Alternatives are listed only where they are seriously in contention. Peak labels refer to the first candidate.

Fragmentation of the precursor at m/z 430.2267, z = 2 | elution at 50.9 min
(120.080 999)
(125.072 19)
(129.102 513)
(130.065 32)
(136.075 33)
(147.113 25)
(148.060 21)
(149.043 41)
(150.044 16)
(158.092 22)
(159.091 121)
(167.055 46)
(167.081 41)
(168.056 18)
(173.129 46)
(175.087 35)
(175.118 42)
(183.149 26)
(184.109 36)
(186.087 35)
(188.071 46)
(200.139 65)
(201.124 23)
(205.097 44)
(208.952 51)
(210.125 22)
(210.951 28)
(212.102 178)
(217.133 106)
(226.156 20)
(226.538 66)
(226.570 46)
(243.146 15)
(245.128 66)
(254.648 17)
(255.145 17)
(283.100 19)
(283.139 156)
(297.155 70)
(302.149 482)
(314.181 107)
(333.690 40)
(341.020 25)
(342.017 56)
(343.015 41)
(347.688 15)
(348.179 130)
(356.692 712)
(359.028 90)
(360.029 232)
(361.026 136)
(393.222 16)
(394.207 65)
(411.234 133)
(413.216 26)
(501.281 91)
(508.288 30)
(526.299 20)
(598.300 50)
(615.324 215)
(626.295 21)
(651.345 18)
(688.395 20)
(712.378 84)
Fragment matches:
ion	m/z
imm F	120.080
NA-28 internal	158.092
imm W	159.091
PN-28 internal	184.109
NA internal	186.087
AK internal	200.139
y1	205.097
PN internal	212.102
a2	217.133
KP internal	226.156
b2	245.128
PNA internal	283.139
y2	302.149
NAK internal	314.181
y6-17^2+	348.179
y6^2+	356.692
PNAK internal	411.234
y3-17	413.216
y4	501.281
PNAKP internal	508.288
y5-17	598.300
y5	615.324
y6	712.378
Peptide call: FPNAKPW [95%]
Precursor mass error: +0.0 ppm
Backbone bonds with an ion: 5 of 6
Protein: Fervidolysin (fls, Q93LQ6)
Protein's organism: Fervidobacterium pennivorans
Precursor neutral mass: 858.439 Da
Residues whose order the peaks leave open: A4-K5

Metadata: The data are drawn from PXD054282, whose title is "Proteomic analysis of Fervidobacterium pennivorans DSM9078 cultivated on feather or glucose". Source organism: Fervidobacterium pennivorans DSM 9078. Experimental condition: strain: DSM 9078; genome: CP003260. The protein sample was treated with trypsin for digestion. Instrument of acquisition: Orbitrap Exploris 480.